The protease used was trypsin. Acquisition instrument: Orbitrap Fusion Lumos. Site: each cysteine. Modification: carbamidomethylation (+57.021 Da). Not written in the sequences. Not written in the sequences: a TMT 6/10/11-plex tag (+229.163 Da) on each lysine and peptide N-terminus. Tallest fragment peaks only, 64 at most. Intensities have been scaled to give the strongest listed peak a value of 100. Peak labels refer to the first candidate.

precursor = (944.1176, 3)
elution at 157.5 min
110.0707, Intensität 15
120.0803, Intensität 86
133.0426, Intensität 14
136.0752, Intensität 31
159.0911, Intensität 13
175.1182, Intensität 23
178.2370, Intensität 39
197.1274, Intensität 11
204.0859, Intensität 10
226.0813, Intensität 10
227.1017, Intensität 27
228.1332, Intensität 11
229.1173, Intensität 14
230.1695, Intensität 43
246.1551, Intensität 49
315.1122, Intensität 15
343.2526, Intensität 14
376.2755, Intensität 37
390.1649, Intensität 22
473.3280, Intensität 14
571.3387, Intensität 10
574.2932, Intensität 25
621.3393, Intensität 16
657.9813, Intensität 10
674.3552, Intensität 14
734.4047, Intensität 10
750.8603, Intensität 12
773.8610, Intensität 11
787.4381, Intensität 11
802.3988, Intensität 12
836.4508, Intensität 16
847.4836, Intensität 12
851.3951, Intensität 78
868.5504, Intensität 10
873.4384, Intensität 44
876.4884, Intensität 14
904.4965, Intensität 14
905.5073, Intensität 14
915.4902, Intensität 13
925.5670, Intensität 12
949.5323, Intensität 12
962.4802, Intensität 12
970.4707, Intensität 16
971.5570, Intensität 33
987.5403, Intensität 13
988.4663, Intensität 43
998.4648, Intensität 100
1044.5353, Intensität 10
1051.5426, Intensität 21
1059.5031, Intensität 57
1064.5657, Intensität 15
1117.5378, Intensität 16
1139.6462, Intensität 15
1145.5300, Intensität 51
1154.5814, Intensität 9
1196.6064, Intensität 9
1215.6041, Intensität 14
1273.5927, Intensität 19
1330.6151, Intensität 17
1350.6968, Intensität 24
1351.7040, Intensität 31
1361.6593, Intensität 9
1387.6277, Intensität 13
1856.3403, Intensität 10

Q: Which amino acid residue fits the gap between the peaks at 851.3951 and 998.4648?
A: Delta = 147.0697; match: phenylalanine (F) (residue mass 147.0684).

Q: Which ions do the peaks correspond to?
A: 998.4648 (b6); 120.0803 (immonium F); 851.3951 (b5); 1059.5031 (y10); 1145.5300 (b7); 246.1551 (y2); 873.4384 (y8); 988.4663 (y9); 230.1695 (tag ion); 136.0752 (immonium Y); 574.2932 (y5); 175.1182 (y1); 1273.5927 (b8); 1330.6151 (y13); 1117.5378 (a7); 621.3393 (b3); 970.4707 (a6); 343.2526 (b1); 229.1173 (internal LD); 1387.6277 (b9); 802.3988 (y7); 228.1332 (internal NL)

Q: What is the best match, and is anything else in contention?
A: IYDDDFFQNLDGVAN(deam)ALDNVDAR, 0.99

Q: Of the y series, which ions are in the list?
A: y1, y2, y5, y7, y8, y9, y10 and y13.